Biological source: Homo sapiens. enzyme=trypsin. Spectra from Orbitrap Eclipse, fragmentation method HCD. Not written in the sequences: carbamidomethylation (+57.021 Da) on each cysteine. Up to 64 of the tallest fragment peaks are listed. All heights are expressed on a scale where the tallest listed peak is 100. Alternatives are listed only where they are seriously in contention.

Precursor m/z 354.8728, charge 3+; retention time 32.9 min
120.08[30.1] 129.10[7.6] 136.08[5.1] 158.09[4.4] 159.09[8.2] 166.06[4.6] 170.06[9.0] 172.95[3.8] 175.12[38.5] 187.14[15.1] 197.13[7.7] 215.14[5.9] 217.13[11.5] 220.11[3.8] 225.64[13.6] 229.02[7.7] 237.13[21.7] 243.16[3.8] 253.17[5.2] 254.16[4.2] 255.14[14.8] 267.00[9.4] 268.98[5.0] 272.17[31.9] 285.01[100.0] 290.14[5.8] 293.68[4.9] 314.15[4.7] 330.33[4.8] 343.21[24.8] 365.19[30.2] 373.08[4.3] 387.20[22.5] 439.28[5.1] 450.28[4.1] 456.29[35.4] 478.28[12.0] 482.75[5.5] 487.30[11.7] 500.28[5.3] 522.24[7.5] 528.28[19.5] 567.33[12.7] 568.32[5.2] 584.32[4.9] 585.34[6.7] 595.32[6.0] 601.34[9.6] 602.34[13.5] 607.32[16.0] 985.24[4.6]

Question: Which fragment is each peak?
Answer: 175.12 -> y1, 272.17 -> y2, 343.21 -> y3, 456.29 -> y4, 585.34 -> y5, 237.13 -> b2, 365.19 -> b3, 478.28 -> b4, 607.32 -> b5, 158.09 -> y1-NH3, 254.16 -> y2-H2O, 255.14 -> y2-NH3, 567.33 -> y5-H2O, 450.28 -> a4

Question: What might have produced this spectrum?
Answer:
* VHQIELAPR (prob. 99%)

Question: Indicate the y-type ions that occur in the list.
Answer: y1, y2, y3, y4 and y5.